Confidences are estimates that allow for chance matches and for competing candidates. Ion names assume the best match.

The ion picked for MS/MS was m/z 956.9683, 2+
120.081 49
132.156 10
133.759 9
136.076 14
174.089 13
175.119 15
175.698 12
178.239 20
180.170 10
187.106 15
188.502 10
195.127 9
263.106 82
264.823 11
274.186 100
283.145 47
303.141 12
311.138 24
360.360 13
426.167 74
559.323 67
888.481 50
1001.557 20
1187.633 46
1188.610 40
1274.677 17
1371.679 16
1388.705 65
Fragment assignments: 274.186 -> y2, 426.167 -> b3, 559.323 -> y5, 1388.705 -> y13, 888.481 -> y8, 120.081 -> imm. F, 283.145 -> a2, 1187.633 -> y11, 311.138 -> b2, 1001.557 -> y9, 1274.677 -> y12, 1371.679 -> y13-NH3, 175.119 -> y1, 136.076 -> imm. Y
Call: FYDVNSGEITIDGIDVR
Assignment confidence: 0.99
Modifications: none | Precursor mass error: +0.3 ppm | Intensity explained: 69% | Cleavages seen: 10 of 16 | Protein: Mitochondrial potassium channel ATP-binding subunit (LOC113505303, A0A7E5WT18) | Protein positions: 500-516 | Species: Trichoplusia ni | Residues whose order the peaks leave open: F1-Y2, G7-E8, T10-D12, G13-D15

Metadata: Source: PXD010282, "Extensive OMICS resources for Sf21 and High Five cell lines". The study covers Spodoptera frugiperda and Trichoplusia ni. Sample details: strain: High Five; material: cells; extract: tryptic peptides, high pH reversed-phase prefractionated; method: MaxQuant Andromeda peak list, HCD FTMS. enzyme=trypsin. Charge deconvolution was applied to those fragments whose charge was readable.